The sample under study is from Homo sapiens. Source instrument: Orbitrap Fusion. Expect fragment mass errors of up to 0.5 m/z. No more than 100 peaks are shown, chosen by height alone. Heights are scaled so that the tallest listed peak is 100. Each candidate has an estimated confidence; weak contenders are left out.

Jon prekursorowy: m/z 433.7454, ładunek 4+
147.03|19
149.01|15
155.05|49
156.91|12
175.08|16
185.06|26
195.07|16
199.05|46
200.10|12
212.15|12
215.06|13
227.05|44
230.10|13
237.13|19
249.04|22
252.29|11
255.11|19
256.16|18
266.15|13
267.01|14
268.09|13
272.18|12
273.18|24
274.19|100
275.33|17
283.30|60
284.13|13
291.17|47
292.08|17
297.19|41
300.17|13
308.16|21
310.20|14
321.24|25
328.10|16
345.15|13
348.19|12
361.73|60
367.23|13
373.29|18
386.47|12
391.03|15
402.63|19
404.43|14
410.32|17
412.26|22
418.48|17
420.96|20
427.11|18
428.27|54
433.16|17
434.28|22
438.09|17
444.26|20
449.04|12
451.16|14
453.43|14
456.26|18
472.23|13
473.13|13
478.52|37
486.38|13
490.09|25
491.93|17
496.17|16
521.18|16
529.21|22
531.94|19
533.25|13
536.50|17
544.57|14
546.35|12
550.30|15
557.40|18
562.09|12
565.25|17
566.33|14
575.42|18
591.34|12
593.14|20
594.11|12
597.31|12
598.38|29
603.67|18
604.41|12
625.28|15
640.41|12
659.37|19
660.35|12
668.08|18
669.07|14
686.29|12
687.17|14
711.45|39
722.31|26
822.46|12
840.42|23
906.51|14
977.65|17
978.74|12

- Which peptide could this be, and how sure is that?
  {"YK(+8)PETQHELAVHK(+8)K(+8)": 0.99}

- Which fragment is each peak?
  y1: 155.05
y2: 291.17
y3: 428.27
y5: 598.38
y6: 711.45
y7: 840.42
y7 2+: 420.96
y12 3+: 478.52
b2: 300.17
b3 2+: 199.05
y2-H2O: 273.18
y2-NH3: 274.19
a2: 272.18

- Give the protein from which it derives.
  Cell cycle checkpoint protein RAD17 (RAD17, O75943), residues 95 to 108.

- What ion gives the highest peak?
  What appears at m/z 274.19 is y2-NH3, namely the last 2 residues (KK), charge 1+ after loss of ammonia.

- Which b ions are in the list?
  b2 and b3.